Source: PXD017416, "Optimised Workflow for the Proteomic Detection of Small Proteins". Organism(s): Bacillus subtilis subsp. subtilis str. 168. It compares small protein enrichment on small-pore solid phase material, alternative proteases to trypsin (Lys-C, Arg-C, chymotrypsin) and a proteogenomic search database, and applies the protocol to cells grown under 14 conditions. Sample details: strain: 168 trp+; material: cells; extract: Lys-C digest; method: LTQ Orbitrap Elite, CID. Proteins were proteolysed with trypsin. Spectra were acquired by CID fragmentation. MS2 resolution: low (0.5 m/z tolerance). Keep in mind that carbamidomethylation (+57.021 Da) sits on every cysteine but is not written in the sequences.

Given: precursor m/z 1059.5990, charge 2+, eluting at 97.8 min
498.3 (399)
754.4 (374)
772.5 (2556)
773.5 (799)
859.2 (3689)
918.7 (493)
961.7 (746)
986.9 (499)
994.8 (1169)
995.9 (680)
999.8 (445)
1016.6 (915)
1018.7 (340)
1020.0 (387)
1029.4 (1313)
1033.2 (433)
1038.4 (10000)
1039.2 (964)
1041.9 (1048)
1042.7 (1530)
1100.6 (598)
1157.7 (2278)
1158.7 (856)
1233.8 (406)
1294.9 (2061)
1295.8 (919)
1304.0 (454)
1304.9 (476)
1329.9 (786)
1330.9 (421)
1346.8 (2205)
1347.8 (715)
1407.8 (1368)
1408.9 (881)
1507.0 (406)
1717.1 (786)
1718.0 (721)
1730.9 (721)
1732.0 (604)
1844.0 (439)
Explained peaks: y7 at 772.5; y7 iso1 at 773.5; y17++ at 859.2; b9 at 961.7; y20++ at 994.8; b10 at 1018.7; y11 at 1100.6; y12 at 1157.7; y12 iso1 at 1158.7; b13 at 1233.8; y13 at 1294.9; y13 iso1 at 1295.8; b14 at 1346.8; b14 iso1 at 1347.8; y14 at 1407.8; y14 iso1 at 1408.9; y15 at 1507.0; y17 at 1717.1; y17 iso1 at 1718.0; b18 at 1730.9; b18 iso1 at 1732.0; b19 at 1844.0
Rank 1: (carb)-STGLPLVLHGGTGIPTADIKK, probability 80%